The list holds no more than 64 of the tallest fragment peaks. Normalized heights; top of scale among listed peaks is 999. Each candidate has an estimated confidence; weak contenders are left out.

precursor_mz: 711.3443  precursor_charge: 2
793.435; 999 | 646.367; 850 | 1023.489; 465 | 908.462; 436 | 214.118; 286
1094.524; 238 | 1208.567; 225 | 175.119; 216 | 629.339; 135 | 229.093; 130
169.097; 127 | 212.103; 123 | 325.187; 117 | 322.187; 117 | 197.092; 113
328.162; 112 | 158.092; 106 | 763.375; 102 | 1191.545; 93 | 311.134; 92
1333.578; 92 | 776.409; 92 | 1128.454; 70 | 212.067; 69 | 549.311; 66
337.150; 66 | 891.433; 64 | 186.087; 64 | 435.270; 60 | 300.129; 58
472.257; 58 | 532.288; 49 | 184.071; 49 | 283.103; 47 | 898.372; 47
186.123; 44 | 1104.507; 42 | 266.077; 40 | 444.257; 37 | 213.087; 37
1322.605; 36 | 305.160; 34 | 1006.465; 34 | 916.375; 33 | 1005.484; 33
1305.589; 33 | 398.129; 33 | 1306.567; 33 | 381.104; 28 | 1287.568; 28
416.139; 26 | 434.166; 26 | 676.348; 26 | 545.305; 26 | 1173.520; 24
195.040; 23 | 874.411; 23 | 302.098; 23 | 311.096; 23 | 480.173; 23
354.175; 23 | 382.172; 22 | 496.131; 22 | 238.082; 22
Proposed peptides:
1. VNNADDFPNLFR [99%]
Molecular formula: C63H92N18O20
Mass error: +0.4 ppm
Share of listed intensity explained: 82%
Bond coverage: 11 of 11
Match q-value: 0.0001
Observed mass: 1420.674 Da
Annotation: y1-NH3 = 158.092, y1 = 175.119, internal-NA = 186.087, a2 = 186.123, b2-NH3 = 197.092, internal-PN = 212.103, b2 = 214.118, internal-NN = 229.093, internal-NNA = 300.129, internal-ADD = 302.098, y2-NH3 = 305.160, b3-NH3 = 311.134, y2 = 322.187, internal-PNL = 325.187, b3 = 328.162, b4-NH3 = 382.172, internal-NADD = 416.139, y3 = 435.270, internal-FPNL = 472.257, y4-NH3 = 532.288, y4 = 549.311, y5-NH3 = 629.339, y5 = 646.367, y6-NH3 = 776.409, y6 = 793.435, y7-NH3 = 891.433, y7 = 908.462, y8-H2O = 1005.484, y8-NH3 = 1006.465, y8 = 1023.489, y9 = 1094.524, y10-NH3 = 1191.545, y10 = 1208.567, y11-NH3 = 1305.589, y11 = 1322.605

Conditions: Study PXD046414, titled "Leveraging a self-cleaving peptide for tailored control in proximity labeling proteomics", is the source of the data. Sample origin: Homo sapiens. Recorded for this sample: material: cells; extract: streptavidin pull-down of biotinylated proteins. The sample was digested using trypsin. The instrument used was Q Exactive HF. Fragments with a clear isotope pattern were recalculated as singly charged ions.